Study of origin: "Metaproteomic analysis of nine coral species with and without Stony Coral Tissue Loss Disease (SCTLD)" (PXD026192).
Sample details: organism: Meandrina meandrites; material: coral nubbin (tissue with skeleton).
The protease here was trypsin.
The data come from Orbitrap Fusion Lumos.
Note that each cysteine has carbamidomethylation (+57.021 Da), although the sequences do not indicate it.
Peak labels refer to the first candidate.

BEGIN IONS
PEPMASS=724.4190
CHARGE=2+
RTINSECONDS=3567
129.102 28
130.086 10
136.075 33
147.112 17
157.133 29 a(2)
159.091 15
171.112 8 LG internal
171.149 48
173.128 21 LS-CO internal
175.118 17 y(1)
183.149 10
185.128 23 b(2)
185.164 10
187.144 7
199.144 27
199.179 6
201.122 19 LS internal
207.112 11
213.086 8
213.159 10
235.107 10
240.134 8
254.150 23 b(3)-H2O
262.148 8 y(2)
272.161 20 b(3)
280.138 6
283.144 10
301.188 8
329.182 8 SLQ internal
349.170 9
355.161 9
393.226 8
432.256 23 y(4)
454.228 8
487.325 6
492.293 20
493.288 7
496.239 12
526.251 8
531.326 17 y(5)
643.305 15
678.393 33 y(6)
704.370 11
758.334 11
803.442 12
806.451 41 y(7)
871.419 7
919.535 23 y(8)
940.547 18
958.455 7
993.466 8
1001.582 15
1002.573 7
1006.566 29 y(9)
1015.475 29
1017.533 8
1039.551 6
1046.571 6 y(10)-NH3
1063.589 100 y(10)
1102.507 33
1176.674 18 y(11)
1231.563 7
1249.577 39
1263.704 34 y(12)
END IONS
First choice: ALSLGSLQFVGLSR
Est. probability: 0.99
Modifications: none
Elemental formula: C65H110N18O19
Share of listed intensity explained: 45%
Bonds covered: 11 of 13
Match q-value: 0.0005
Neutral mass: 1446.823 Da
Order not fixed by the main ion series: A1-L2, G11-L12